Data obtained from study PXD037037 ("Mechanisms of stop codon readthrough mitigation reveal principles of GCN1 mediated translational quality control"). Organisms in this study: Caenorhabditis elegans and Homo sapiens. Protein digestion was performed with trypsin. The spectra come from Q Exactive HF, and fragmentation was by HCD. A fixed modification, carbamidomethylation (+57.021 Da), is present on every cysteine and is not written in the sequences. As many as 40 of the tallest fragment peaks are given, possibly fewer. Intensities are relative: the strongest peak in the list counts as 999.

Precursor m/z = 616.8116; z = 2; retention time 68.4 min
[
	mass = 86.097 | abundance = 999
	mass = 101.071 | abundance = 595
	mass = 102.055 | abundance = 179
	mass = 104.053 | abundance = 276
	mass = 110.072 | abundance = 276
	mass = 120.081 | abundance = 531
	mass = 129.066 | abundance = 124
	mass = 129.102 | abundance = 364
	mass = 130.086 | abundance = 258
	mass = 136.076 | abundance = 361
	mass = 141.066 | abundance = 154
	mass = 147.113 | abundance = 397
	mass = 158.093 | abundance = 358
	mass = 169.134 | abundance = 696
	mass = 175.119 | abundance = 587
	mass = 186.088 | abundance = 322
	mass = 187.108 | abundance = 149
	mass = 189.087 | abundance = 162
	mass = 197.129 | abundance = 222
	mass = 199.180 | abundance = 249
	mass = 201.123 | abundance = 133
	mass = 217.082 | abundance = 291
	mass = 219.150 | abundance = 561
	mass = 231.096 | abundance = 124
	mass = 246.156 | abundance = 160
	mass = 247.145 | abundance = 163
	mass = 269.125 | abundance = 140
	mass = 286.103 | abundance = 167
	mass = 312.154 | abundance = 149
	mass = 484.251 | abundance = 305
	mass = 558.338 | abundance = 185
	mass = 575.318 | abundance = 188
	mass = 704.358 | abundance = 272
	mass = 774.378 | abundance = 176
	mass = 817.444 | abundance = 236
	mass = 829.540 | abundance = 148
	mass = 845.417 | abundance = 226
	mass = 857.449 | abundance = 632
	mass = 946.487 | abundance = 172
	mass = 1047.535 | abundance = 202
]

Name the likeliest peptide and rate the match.
1. NATEIESLEAR	firm, 99%

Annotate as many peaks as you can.
* 86.10 = immonium L/I
* 175.12 = y1+
* 158.09 = a2+
* 186.09 = b2+
* 704.36 = y6+
* 817.44 = y7+
* 1047.54 = y9+
* 575.32 = y5+
* 102.06 = immonium E
* 946.49 = y8+
* 246.16 = y2+
* 269.13 = b3-H2O+

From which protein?
Protein npp-24 (npp-24, Q09372, Caenorhabditis elegans), residues 632 to 642.

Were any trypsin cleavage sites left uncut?
Zero missed sites.